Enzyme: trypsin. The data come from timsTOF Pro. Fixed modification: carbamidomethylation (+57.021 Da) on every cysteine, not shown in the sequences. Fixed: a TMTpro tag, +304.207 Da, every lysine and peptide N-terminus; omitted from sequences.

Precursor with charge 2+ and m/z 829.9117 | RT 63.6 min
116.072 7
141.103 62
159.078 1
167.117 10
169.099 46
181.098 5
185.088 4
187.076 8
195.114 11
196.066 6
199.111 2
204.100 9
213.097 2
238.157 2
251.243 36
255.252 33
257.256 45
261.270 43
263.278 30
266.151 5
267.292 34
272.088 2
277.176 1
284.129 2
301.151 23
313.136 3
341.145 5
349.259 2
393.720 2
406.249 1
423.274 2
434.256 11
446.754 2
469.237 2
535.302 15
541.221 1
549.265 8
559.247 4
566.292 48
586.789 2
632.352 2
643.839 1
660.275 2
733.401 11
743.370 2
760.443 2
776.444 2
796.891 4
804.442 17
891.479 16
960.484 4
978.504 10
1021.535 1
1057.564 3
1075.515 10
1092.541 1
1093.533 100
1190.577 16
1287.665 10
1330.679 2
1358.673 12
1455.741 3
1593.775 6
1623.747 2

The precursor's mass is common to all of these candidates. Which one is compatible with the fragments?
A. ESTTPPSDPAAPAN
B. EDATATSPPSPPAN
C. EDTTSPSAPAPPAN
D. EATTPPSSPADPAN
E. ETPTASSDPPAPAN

E = ETPTASSDPPAPAN. Totals of matched b and y ions: 5 for A, 5 for B, 9 for C, 6 for D and 15 for E.

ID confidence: confident
Explained peaks: 1093.533 (b8+), 566.292 (y6+), 301.151 (y3+), 804.442 (b5+), 1190.577 (b9+), 891.479 (b6+), 535.302 (b2+), 1358.673 (b11+), 195.114 (int PP), 434.256 (b1+), 733.401 (b4+), 167.117 (int PP-CO), 1075.515 (b8-H2O+), 978.504 (b7+), 204.100 (y2+), 549.265 (y6-NH3+), 266.151 (int PPA), 960.484 (b7-H2O+), 1455.741 (b12+), 469.237 (y5+), 776.444 (a5+), 1330.679 (a11+), 284.129 (y3-NH3+), 632.352 (b3+), 159.078 (int AS)